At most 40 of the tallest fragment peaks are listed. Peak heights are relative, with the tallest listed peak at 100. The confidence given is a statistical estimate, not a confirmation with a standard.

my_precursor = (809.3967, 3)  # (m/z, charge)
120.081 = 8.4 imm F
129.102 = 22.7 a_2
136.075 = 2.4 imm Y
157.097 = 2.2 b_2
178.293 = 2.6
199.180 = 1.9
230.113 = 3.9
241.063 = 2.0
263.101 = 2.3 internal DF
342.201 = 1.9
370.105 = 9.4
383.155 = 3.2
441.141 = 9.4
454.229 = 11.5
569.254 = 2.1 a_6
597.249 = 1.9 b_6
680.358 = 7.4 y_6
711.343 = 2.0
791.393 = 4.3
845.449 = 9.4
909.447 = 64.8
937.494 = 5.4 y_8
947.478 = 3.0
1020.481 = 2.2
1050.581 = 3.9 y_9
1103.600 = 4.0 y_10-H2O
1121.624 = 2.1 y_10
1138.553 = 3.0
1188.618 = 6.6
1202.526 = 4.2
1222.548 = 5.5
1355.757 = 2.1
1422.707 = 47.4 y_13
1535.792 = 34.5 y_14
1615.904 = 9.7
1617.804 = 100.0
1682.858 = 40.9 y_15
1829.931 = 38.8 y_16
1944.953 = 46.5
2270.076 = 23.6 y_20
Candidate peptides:
1. GVD(-h2o)DLDFFIGDEAIEKPTYATK | 0.15
2. GVDD(-h2o)LDFFIGDEAIEKPTYATK | 0.15
3. GVDDLD(-h2o)FFIGDEAIEKPTYATK | 0.10
The doubt is over which residue is modified.

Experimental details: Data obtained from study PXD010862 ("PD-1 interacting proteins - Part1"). Sample from Mus musculus. Recorded for this sample: material: CD4+ effector T cells; extract: Strep-Tactin affinity purification of PD-1 complexes. Proteins were digested with trypsin. Recorded on Orbitrap Fusion Lumos. Fragment m/z values are singly charged equivalents where a charge could be assigned, and as recorded otherwise.